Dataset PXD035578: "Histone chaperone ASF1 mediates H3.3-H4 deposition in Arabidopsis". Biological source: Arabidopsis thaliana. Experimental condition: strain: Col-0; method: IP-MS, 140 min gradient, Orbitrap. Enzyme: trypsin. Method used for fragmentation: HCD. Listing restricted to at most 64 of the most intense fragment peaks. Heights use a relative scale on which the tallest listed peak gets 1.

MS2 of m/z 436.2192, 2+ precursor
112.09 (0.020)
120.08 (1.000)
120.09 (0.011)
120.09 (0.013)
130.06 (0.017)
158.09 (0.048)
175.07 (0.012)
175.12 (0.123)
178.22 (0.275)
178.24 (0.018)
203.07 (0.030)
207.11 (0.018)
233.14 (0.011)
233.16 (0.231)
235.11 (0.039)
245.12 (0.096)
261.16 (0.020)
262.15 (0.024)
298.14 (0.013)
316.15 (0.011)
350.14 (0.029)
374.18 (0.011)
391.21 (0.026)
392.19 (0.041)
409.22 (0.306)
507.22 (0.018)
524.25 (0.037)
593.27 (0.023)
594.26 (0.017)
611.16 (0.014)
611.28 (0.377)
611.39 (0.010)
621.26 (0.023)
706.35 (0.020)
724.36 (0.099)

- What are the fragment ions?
  imm(F) 120.08; y5 611.28; y3 409.22; a2 233.16; y1 175.12; y6 724.36; y2-17 245.12; y1-17 158.09; y3-17 392.19; int FS 235.11; y4 524.25; int SD 203.07; int SDF 350.14; y3-18 391.21; y2 262.15; y5-18 593.27; imm(R-17) 112.09; y6-18 706.35; b2 261.16; y4-17 507.22; int FS-28 207.11; int LSD-18 298.14; int SD-28 175.07; int LSD 316.15

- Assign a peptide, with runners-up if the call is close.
  - FLSDFSR (99%)

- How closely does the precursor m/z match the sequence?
  The deviation from the calculated m/z of 436.2191 is +0.3 ppm.